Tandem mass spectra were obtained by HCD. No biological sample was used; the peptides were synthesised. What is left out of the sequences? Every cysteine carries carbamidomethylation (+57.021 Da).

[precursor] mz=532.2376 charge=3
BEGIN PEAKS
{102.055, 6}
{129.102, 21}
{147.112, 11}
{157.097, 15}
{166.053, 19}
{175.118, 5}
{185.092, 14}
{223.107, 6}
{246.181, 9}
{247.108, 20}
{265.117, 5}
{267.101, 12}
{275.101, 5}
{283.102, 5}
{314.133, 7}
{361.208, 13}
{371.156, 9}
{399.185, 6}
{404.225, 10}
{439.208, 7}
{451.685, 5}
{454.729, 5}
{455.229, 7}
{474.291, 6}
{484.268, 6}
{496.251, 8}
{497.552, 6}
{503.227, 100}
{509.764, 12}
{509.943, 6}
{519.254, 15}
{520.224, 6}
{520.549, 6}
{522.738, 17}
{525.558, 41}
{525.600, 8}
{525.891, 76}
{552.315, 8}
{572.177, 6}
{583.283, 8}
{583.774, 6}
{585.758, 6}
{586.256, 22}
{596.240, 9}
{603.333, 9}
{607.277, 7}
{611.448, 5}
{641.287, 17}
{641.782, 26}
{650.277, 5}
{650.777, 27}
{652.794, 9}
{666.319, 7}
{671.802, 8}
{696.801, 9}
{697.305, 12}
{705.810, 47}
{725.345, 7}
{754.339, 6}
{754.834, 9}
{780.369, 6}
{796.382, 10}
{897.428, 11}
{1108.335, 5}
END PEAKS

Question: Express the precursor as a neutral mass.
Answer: 1593.691 Da = 3 × (m/z − 1.00728).

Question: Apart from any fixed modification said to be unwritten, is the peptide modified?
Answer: No, there is none to report.

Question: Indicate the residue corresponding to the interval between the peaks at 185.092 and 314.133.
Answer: That is a gap of 129.041, so it matches glutamate (E) (residue mass 129.043).

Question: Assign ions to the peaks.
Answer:
ion	m/z
y1 +R	175.12
y3 +QT	404.23
y4 +D	519.25
y5 +F	666.32
y6 +N	780.37
y7 2+ +K	454.73
y9 2+ +EE	583.77
y10 2+ +D	641.29
y11 2+ +E	705.81
y12 2+ +P	754.34
y12 3+	503.23
b2 +SP	185.09
b3 +E	314.13
b10 2+	596.24
y11-H2O 2+	696.80
y11-NH3 2+	697.31
a2	157.10
immonium E	102.06
y12 2+ M+1	754.83

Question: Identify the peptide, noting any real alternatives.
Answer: SPEDEEKNFDQTR
Match confidence: confident, 99%